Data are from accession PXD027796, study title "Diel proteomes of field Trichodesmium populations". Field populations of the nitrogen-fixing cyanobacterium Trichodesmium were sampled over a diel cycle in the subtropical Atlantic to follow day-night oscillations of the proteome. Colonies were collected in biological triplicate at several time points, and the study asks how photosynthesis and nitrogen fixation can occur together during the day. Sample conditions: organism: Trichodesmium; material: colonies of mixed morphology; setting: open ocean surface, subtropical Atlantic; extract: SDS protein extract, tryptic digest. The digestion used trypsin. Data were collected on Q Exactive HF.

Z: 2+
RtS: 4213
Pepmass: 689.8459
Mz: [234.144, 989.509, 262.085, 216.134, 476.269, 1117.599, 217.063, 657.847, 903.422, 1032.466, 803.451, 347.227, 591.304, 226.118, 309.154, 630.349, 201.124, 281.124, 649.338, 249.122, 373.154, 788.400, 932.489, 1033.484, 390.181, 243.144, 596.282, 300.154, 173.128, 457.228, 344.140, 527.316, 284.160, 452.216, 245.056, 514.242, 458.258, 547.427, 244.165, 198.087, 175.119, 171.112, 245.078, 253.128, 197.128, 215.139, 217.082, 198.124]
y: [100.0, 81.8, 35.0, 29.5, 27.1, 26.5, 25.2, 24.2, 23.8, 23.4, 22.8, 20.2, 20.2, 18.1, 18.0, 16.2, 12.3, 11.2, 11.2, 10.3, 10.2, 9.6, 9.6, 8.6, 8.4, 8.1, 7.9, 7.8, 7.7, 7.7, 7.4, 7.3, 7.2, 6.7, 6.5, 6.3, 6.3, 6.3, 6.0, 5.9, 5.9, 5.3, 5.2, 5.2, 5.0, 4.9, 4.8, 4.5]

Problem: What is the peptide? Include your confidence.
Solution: M(ox)NKGELVDEISK
Reliability: secure

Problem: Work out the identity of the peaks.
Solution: 173.128 = internal-IS-CO, 198.087 = b2-CH4SO, 201.124 = internal-IS, 216.134 = y2-H2O, 217.082 = internal-DE-CO, 234.144 = y2, 243.144 = internal-NK, 245.056 = b2-NH3, 245.078 = internal-DE, 262.085 = b2, 300.154 = internal-GEL, 347.227 = y3, 373.154 = b3-NH3, 390.181 = b3, 452.216 = b8++, 457.228 = internal-ELVD, 458.258 = y4-H2O, 476.269 = y4, 591.304 = y5, 657.847 = prec-CH4SO++, 788.400 = b7, 803.451 = y7, 903.422 = b8, 932.489 = y8, 989.509 = y9, 1032.466 = b9, 1117.599 = y10

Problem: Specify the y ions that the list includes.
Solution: y2, y3, y4, y5, y7, y8, y9 and y10.